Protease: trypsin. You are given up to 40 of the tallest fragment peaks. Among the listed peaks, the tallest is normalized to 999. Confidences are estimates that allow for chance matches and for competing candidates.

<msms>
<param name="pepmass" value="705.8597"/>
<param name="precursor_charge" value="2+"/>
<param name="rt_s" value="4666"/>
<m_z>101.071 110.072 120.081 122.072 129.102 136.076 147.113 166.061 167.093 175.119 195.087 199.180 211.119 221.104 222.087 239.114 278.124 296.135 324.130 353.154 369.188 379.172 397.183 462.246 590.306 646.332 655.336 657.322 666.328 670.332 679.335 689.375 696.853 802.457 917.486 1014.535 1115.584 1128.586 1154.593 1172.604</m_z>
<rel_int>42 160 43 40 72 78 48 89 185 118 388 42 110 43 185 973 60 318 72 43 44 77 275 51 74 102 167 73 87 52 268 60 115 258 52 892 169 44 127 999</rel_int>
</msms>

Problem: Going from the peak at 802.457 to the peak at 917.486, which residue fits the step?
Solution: Difference 115.029, in line with aspartate (D) (residue mass 115.027).

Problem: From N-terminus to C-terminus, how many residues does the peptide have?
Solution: It contains 12 residues.

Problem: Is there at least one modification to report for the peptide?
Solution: None.

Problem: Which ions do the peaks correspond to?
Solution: [(1172.604, "y_10"), (239.114, "b_2"), (1014.535, "y_8"), (195.087, "HG internal"), (296.135, "b_3"), (397.183, "b_4"), (802.457, "y_6"), (167.093, "HG-CO internal"), (1115.584, "y_9"), (655.336, "y_11^2"), (110.072, "immonium H"), (1154.593, "y_10-H2O"), (175.119, "y_1"), (696.853, "p-H2O^2"), (211.119, "a_2"), (646.332, "y_11-H2O^2"), (379.172, "b_4-H2O"), (590.306, "y_4"), (689.375, "y_5"), (278.124, "b_3-H2O"), (917.486, "y_7"), (462.246, "y_3"), (369.188, "a_4"), (221.104, "b_2-H2O"), (101.071, "immonium Q")]

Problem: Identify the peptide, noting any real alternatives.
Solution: THGTPDLVQWTR [0.99]